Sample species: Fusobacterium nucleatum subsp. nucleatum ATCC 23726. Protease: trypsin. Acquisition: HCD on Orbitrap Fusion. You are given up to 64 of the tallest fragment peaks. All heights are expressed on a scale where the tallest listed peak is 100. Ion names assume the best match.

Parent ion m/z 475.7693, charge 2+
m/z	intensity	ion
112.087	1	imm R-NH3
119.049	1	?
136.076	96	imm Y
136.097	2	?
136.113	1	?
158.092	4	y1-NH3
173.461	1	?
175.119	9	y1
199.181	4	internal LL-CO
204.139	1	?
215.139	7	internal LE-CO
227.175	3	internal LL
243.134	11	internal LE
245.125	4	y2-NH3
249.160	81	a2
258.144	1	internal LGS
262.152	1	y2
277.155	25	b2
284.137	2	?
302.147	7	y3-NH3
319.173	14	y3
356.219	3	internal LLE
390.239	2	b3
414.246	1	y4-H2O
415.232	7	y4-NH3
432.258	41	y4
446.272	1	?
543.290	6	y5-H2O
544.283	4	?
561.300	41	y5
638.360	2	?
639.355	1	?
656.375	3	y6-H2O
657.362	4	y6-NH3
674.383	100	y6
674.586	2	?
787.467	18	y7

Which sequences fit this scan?
YLLELGSR
Confidence: 99%